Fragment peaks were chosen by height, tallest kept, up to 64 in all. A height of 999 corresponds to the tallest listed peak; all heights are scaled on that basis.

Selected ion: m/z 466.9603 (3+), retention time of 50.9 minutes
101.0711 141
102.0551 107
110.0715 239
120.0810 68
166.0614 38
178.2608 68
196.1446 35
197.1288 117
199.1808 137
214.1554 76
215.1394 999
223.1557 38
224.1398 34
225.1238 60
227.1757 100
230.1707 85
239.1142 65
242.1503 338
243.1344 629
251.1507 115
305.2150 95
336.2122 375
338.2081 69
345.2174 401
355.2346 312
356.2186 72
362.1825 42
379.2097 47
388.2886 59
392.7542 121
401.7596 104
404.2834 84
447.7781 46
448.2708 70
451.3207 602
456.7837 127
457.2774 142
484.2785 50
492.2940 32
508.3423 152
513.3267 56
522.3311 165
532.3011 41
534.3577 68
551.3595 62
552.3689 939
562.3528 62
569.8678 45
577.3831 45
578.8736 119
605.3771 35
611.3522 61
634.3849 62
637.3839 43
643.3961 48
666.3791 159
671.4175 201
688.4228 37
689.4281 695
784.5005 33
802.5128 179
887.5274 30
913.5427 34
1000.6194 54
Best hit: LEILQIHTK[TMTpro] [confident]
Mods: a TMTpro tag on K9 | Elemental formula: C58[13C]7H112N14[15N]2O17 | Monoisotopic mass: 1397.8567 Da | Error: +1.7 ppm | Cleavages seen: 7 of 8 | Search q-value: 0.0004 | From protein: Transitional endoplasmic reticulum ATPase (Vcp, Q01853) | Location: 378-386 | Residues whose order the peaks leave open: L4-Q5
Fragment ions: 101.0711 = Q immonium, 102.0551 = E immonium, 110.0715 = H immonium, 199.1808 = int IL-CO, 214.1554 = int LQ-CO, 215.1394 = a2, 223.1557 = int IH-CO, 225.1238 = b2-H2O, 227.1757 = int IL, 239.1142 = int HT, 242.1503 = int LQ, 243.1344 = b2, 251.1507 = int IH, 305.2150 = intact tag, 336.2122 = y3-H2O²⁺, 338.2081 = b3-H2O, 345.2174 = y3²⁺, 355.2346 = int ILQ, 356.2186 = b3, 379.2097 = int QIH, 392.7542 = y4-H2O²⁺, 401.7596 = y4²⁺, 451.3207 = y1, 456.7837 = y5-H2O²⁺, 457.2774 = y5-NH3²⁺, 484.2785 = int EILQ, 492.2940 = int LQIH, 513.3267 = y6-H2O²⁺, 522.3311 = y6²⁺, 534.3577 = y2-H2O, 552.3689 = y2, 569.8678 = y7-H2O²⁺, 578.8736 = y7²⁺, 634.3849 = y8-H2O²⁺, 643.3961 = y8²⁺, 671.4175 = y3-H2O, 689.4281 = y3, 784.5005 = y4-H2O, 802.5128 = y4, 913.5427 = y5-NH3

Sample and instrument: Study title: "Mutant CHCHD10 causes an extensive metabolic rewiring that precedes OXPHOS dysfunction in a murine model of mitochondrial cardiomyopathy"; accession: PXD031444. The sample was taken from Mus musculus. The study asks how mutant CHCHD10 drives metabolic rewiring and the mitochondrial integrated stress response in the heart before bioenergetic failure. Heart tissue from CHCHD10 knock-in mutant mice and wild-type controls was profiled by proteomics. Enzyme: trypsin. The fragmentation method was HCD, and the measurements were made on Orbitrap Fusion Lumos.